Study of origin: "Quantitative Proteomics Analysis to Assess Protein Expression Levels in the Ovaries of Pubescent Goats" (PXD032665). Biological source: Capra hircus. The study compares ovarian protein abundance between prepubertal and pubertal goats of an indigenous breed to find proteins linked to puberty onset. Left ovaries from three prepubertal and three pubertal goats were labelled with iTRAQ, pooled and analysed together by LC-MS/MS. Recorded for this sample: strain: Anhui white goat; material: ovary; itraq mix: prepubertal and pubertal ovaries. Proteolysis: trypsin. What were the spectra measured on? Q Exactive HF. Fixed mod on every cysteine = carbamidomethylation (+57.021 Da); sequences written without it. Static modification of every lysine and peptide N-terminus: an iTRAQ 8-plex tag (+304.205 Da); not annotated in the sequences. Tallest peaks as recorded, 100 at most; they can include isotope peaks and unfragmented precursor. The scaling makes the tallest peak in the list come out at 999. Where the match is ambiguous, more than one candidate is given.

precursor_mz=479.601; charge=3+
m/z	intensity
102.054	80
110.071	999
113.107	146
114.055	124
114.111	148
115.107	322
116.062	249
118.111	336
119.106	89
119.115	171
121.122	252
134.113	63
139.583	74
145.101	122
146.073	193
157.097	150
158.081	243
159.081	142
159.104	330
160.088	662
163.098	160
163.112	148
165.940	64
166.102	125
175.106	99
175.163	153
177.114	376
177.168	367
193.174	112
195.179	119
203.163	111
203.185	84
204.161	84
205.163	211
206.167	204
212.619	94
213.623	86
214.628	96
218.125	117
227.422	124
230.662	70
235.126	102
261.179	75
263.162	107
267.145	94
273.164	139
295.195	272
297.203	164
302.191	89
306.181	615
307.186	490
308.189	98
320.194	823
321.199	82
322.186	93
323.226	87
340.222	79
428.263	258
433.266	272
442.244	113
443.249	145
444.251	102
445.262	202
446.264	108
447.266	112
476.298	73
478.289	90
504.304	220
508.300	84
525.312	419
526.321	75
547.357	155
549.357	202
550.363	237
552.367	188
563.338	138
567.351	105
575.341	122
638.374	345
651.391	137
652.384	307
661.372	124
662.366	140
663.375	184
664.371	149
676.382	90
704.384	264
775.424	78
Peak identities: 428.263 (y4+); 525.312 (y5+); 263.162 (y5++); 662.366 (y6+); 433.266 (b1+); 504.304 (b2+); 575.341 (b3+); 704.384 (b4+); 775.424 (b5+); 547.357 (a3+); 102.054 (E immonium); 110.071 (H immonium); 113.107 (reporter); 114.111 (reporter); 115.107 (reporter); 118.111 (reporter); 119.106 (reporter); 119.115 (reporter); 121.122 (reporter); 526.321 (y5+ isotope)
Rank 1: QAAEAHPPVGR - almost certain
Chemical formula: C55[13C]7H101N20[15N]O18; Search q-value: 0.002